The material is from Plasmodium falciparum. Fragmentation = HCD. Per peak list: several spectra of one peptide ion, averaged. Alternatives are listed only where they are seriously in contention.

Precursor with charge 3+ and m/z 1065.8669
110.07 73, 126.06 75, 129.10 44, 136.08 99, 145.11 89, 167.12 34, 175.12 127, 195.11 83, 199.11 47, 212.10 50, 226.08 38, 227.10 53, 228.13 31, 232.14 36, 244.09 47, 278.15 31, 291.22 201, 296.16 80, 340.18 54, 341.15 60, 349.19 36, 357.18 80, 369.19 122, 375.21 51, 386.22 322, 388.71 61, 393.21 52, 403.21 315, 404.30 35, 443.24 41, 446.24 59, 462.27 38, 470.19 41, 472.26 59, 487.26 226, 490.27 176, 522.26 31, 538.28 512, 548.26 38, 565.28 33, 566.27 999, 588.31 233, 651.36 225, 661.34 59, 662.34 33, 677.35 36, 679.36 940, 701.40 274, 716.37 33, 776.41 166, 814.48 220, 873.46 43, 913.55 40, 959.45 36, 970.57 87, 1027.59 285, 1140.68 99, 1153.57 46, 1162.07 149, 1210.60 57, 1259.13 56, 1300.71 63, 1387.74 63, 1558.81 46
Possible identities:
- [+144.1021]-SGNYLPPPPTPENEGNSC[+57.0215]LGGVILTTPNR	99%
Share of listed intensity explained: 87%
Order not shown by the fragments: G2-N3, P8-E14, G15-N16, P27-N28
Annotated peaks:
110.07 73 unknown, 126.06 75 unknown, 129.10 44 unknown, 136.08 99 Imm-Y, 145.11 89 tag ion, 167.12 34 int(PP-CO), 175.12 127 y1, 195.11 83 int(PP), 199.11 47 int(PT), 212.10 50 int(PN), 226.08 38 int(EN-H2O), 227.10 53 int(PE), 228.13 31 int(LGG), 232.14 36 b1, 244.09 47 int(EN), 278.15 31 int(PPT-H2O), 291.22 201 unknown, 296.16 80 int(PPT), 340.18 54 unknown, 341.15 60 int(PEN), 349.19 36 unknown, 357.18 80 unknown, 369.19 122 y3-NH3, 375.21 51 a3, 386.22 322 y3, 388.71 61 unknown, 393.21 52 int(PPPT), 403.21 315 b3, 404.30 35 unknown, 443.24 41 unknown, 446.24 59 unknown, 462.27 38 unknown, 470.19 41 int(PENE), 472.26 59 unknown, 487.26 226 y4, 490.27 176 int(PPPPT), 522.26 31 int(PPTPE), 538.28 512 a4, 548.26 38 b4-H2O, 565.28 33 unknown, 566.27 999 b4, 588.31 233 y5, 651.36 225 a5, 661.34 59 b5-H2O, 662.34 33 unknown, 677.35 36 unknown, 679.36 940 b5, 701.40 274 y6, 716.37 33 unknown, 776.41 166 b6, 814.48 220 y7, 873.46 43 b7, 913.55 40 y8, 959.45 36 unknown, 970.57 87 y9, 1027.59 285 y10, 1140.68 99 y11, 1153.57 46 y22-NH3^2, 1162.07 149 y22^2, 1210.60 57 y23^2, 1259.13 56 y24^2, 1300.71 63 y12, 1387.74 63 y13, 1558.81 46 y15